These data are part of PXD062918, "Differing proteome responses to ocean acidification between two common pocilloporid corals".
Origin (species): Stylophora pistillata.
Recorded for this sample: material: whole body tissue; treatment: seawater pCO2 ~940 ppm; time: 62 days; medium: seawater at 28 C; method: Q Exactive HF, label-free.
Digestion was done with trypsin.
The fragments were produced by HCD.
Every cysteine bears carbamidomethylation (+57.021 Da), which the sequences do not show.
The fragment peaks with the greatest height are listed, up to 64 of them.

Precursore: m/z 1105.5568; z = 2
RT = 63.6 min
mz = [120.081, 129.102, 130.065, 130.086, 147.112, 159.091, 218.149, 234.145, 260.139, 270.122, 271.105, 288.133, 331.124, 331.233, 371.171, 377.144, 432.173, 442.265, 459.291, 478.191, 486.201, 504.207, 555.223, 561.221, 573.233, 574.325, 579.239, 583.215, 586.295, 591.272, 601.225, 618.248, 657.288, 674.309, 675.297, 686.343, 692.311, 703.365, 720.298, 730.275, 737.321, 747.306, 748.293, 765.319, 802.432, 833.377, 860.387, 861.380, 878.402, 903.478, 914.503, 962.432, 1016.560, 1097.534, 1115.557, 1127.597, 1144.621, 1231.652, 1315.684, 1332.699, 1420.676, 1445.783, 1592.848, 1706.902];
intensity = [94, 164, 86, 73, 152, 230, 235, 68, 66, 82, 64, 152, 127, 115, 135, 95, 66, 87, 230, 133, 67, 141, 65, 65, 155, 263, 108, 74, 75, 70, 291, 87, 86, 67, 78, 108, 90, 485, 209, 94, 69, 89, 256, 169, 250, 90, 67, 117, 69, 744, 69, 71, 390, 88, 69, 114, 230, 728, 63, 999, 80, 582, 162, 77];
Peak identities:
147.112,y1
218.149,y2
331.233,y3
459.291,y4
703.365,y6
802.432,y7
903.478,y8
1016.560,y9
1144.621,y10
1231.652,y11
1332.699,y12
1445.783,y13
1592.848,y14
1706.902,y15
288.133,b2
504.207,b4
618.248,b5
765.319,b6
878.402,b7
129.102,y1-H2O
130.086,y1-NH3
442.265,y4-NH3
1127.597,y10-NH3
270.122,b2-H2O
371.171,b3-H2O
486.201,b4-H2O
601.225,b5-NH3
747.306,b6-H2O
748.293,b6-NH3
860.387,b7-H2O
861.380,b7-NH3
962.432,b8-NH3
260.139,a2
737.321,a6
331.124,internal TDN
377.144,internal DNF
432.173,internal TTDN
478.191,internal TDNF
120.081,immonium F
159.091,immonium W
Proposed sequence: WTTDNFLTSQITVEDQIAK
Confidence: very high
Other possibilities: none close
PTMs: none
Elemental formula: C98H152N24O34
Calculated mass: 2209.0903 Da
Error: +4.0 ppm
Matched intensity: 79%
Bond coverage: 15 of 18
Protein's organism: Stylophora pistillata
Stretches of unproven order: W1-T2, T3-D4, E14-D15